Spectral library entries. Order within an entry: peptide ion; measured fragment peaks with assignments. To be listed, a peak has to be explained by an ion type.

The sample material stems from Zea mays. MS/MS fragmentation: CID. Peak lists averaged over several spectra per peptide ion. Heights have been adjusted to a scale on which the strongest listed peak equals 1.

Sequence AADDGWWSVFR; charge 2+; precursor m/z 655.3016
694.3568 = 1.00 y5
508.2795 = 0.51 y4
937.4552 = 0.34 y7
880.4335 = 0.28 y6
1167.5059 = 0.25 y9
588.2322 = 0.21 a6
1052.4788 = 0.20 y8
616.2279 = 0.14 b6
421.2482 = 0.11 y3
322.1811 = 0.10 y2
430.1491 = 0.10 b5
598.2208 = 0.07 b6-18
258.1041 = 0.06 b3
373.1306 = 0.06 b4
474.1554 = 0.05 internal-DDGW
802.3051 = 0.05 b7
774.3079 = 0.05 a7
288.0772 = 0.04 internal-DDG
Probability correct: 0.99

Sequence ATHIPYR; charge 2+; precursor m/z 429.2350
435.2263 = 1.00 y3
548.3117 = 0.75 y4
685.3663 = 0.44 y5
418.2001 = 0.31 y3-17
310.1456 = 0.15 b3
292.1336 = 0.14 b3-18
686.3607 = 0.14 y5 M+1
321.1440 = 0.11 y2-17
786.4152 = 0.09 y6
420.2182 = 0.05 parent-18(2+)
393.7069 = 0.04 y6(2+)
343.1793 = 0.04 y5(2+)
768.4045 = 0.03 y6-18
668.3544 = 0.03 y5-17
531.2839 = 0.02 y4-17
Probability correct: 0.95